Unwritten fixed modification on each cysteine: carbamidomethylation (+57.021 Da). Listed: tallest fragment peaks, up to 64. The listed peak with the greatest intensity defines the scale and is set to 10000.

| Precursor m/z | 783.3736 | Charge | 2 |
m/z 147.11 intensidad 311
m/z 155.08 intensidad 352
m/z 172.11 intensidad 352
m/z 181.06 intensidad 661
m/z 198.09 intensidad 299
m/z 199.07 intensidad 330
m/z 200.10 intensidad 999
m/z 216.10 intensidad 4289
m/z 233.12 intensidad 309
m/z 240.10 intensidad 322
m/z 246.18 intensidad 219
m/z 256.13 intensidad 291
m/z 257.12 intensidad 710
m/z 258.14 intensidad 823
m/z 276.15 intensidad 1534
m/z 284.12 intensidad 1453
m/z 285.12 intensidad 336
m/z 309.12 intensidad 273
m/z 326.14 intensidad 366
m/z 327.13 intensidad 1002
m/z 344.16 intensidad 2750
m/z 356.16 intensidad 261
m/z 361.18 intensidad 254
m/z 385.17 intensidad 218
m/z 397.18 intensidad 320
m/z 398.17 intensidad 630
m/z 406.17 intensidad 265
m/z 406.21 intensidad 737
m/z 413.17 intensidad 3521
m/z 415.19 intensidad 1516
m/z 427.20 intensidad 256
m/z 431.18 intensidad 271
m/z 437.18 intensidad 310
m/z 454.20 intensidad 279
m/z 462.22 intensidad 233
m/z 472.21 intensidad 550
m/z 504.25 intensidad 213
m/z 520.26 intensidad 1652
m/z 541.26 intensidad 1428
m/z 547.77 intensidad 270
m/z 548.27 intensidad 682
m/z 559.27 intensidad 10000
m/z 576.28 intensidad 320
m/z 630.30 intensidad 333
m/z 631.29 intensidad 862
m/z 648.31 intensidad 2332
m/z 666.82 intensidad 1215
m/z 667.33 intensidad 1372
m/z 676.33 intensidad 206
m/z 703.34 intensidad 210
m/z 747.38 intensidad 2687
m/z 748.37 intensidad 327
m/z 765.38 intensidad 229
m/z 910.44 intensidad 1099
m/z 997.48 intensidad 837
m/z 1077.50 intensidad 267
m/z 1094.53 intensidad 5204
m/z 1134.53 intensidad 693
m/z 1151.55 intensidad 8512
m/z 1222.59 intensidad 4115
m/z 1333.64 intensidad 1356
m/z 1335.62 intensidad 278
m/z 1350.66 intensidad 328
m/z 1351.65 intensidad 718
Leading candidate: SQQAGPSYVQNCVK
Confidence: secure
Calculated mass: 1564.7304 Da
Error: +1.4 ppm
Bond coverage: 12 of 13
Protein match: E3 ubiquitin-protein ligase Arkadia (RNF111, Q6ZNA4)
Precursor neutral mass: 1564.733 Da
Peak annotations: 147.11 is y1; 155.08 is internal-GP; 172.11 is internal-QA-28; 198.09 is b2-18; 199.07 is b2-17; 200.10 is internal-QA; 216.10 is b2; 246.18 is y2; 257.12 is internal-QQ; 326.14 is b3-18; 327.13 is b3-17; 344.16 is b3; 397.18 is b4-18; 398.17 is b4-17; 406.21 is y3; 415.19 is b4; 454.20 is b5-18; 472.21 is b5; 520.26 is y4; 547.77 is y9^2; 576.28 is y10^2; 631.29 is y5-17; 648.31 is y5; 666.82 is y12-18^2; 667.33 is y12-18^2 iso1; 747.38 is y6; 910.44 is y7; 997.48 is y8; 1077.50 is y9-17; 1094.53 is y9; 1134.53 is y10-17; 1151.55 is y10; 1222.59 is y11

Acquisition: Source species: Homo sapiens. Conditions of this sample: strain: U2OS; treatment: hydroxyurea; time: 2 h; extract: His10-SUMO-2 conjugate purification (denaturing). The proteins had been digested by trypsin. The technique used to fragment the peptides was HCD.